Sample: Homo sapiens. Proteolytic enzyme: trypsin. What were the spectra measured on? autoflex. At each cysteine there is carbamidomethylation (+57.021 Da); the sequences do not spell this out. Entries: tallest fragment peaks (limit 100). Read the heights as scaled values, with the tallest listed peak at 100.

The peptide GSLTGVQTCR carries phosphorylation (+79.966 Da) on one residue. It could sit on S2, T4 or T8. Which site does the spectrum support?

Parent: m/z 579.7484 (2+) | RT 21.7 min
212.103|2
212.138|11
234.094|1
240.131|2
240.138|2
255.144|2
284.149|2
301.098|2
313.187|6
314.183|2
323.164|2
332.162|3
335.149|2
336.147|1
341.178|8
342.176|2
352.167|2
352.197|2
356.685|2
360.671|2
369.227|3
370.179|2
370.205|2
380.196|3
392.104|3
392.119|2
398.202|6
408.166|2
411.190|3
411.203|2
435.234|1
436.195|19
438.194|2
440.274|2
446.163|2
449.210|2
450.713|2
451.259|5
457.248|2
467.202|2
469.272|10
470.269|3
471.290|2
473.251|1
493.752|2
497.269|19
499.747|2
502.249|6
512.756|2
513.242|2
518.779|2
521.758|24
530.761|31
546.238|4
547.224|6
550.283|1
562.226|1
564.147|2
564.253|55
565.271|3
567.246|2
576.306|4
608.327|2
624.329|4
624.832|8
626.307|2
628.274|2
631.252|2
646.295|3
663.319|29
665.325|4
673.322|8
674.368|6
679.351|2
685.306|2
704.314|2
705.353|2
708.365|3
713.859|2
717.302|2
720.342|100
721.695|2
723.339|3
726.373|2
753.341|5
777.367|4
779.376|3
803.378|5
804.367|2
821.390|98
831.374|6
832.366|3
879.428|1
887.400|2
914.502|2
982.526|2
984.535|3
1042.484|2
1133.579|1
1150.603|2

A fit to y(7)(2+) at 411.203 and y(7) at 821.390 is obtained with S2 and not with T4. On the basis of y(4) at 564.253, y(6) at 720.342 and y(7) at 821.390, the site that fits is S2, not T8. GS(ph)LTGVQTCR, modified at S2.

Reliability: almost certain
Ion assignments: 335.149 = y(2) | 436.195 = y(3) | 564.253 = y(4) | 663.319 = y(5) | 332.162 = y(5)(2+) | 720.342 = y(6) | 360.671 = y(6)(2+) | 821.390 = y(7) | 411.203 = y(7)(2+) | 546.238 = y(4)-H2O | 547.224 = y(4)-NH3 | 646.295 = y(5)-NH3 | 323.164 = y(5)-H2O(2+) | 352.167 = y(6)-NH3(2+) | 803.378 = y(7)-H2O | 804.367 = y(7)-NH3 | 502.249 = y(9)-H3PO4(2+) | 240.131 = b(3)-H3PO4 | 341.178 = b(4)-H3PO4 | 398.202 = b(5)-H3PO4 | 497.269 = b(6)-H3PO4 | 726.373 = b(8)-H3PO4 | 530.761 = parent-H3PO4(2+)